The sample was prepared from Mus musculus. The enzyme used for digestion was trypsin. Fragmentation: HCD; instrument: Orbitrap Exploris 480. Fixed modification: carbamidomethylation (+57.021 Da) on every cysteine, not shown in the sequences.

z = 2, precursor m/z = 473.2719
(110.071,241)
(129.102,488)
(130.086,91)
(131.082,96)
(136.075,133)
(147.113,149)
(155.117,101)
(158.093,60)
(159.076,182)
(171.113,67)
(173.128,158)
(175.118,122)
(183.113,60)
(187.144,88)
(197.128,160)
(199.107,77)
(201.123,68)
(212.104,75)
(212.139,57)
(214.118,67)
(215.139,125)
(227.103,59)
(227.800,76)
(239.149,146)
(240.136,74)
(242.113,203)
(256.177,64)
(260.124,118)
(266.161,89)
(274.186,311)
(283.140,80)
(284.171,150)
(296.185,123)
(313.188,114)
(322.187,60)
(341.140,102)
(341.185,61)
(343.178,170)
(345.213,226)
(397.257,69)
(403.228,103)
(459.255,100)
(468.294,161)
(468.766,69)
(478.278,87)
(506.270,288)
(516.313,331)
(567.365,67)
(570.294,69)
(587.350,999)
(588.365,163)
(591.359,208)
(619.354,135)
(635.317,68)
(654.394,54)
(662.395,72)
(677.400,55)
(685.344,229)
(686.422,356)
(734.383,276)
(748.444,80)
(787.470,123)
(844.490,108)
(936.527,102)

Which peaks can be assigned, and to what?
m/z 131.082: a2
m/z 158.093: y1-NH3
m/z 159.076: b2
m/z 175.118: y1
m/z 242.113: b3-H2O
m/z 260.124: b3
m/z 274.186: y2
m/z 341.185: b4-H2O
m/z 403.228: y3
m/z 516.313: y4
m/z 587.350: y5
m/z 686.422: y6
m/z 787.470: y7
m/z 844.490: y8

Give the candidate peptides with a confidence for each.
TGTVALEVR
Match confidence: near certain
Next best: none
Likely also present: VRYSLDPENPTK [z=3] - y1 147.113, b2 256.177, y3 345.213, y4 459.255, b4 506.270, b5 619.354, b6 734.383